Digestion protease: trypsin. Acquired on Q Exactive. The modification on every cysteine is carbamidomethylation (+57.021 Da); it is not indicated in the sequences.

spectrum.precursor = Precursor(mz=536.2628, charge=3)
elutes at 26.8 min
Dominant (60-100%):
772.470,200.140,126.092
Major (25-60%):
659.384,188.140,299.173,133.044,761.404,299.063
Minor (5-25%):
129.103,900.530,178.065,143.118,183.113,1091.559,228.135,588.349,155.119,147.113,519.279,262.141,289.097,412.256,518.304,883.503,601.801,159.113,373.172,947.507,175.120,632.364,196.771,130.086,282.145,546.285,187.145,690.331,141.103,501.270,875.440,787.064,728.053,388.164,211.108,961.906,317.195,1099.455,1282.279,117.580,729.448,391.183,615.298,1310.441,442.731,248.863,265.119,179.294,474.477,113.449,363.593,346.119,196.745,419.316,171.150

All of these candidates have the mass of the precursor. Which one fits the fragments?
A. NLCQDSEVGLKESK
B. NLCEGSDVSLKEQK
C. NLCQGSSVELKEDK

Option C.

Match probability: 0.99
Matched peaks: 129.103 y1-H2O, 130.086 y1-NH3, 133.044 imm(C(cam)), 147.113 y1, 200.140 a2, 211.108 b2-NH3, 228.135 b2, 262.141 y2, 346.119 internal CQG, 373.172 y3-H2O, 388.164 b3, 391.183 y3, 501.270 y4-H2O, 519.279 y4, 546.285 y10^2+, 601.801 y11-NH3^2+, 632.364 y5, 690.331 y12^2+, 761.404 y6, 947.507 y8, 1091.559 y10